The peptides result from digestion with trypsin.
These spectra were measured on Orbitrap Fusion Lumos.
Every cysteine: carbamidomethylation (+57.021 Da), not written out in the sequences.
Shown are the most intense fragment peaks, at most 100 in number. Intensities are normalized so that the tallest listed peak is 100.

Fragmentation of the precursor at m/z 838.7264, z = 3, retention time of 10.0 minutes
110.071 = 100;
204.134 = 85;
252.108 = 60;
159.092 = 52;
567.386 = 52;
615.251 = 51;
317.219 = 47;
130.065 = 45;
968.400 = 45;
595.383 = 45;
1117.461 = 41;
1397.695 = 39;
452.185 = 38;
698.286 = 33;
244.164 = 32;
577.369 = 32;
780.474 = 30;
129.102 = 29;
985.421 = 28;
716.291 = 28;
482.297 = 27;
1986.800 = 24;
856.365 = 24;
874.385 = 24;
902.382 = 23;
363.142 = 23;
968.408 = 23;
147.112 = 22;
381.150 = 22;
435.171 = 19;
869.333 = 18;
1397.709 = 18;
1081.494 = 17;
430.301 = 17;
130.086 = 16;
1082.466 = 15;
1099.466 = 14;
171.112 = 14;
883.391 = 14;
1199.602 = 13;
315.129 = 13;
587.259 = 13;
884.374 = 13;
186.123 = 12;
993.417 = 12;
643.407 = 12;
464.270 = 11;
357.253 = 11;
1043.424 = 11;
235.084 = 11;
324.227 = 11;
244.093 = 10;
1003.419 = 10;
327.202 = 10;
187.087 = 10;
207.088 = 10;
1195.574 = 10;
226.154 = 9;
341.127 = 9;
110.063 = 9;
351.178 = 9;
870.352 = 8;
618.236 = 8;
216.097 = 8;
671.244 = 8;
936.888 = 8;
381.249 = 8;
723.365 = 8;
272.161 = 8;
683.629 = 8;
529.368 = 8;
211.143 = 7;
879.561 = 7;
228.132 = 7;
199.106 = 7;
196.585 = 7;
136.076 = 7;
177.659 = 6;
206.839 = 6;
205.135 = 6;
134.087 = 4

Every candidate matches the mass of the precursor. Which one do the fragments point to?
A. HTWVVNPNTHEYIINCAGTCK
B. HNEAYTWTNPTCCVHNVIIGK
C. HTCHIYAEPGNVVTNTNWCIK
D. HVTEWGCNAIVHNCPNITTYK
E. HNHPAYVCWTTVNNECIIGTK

The answer is HNEAYTWTNPTCCVHNVIIGK, option B. b and y ion matches: 1 for A, 19 for B, 2 for C, 2 for D and 2 for E.

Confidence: 99%
Fragment matches:
immonium H	110.071
y1-H2O	129.102
y1-NH3	130.086
immonium Y	136.076
y1	147.112
immonium W	159.092
IG internal	171.112
y2-H2O	186.123
PT internal	199.106
y2	204.134
y2+i	205.135
TN internal	216.097
b2-NH3	235.084
NE internal	244.093
b2	252.108
NEA internal	315.129
y3	317.219
NVI internal	327.202
VHN internal	351.178
b3-H2O	363.142
b3	381.150
y4	430.301
b4	452.185
y5	529.368
a5	587.259
b5	615.251
PTCCV internal	618.236
y6	643.407
b6-H2O	698.286
b6	716.291
y7	780.474
a7	874.385
b7-H2O	884.374
b7	902.382
b8-H2O	985.421
b16^2	993.417
b8	1003.419
b18^2	1099.466
b9	1117.461
y10	1199.602
y12	1397.709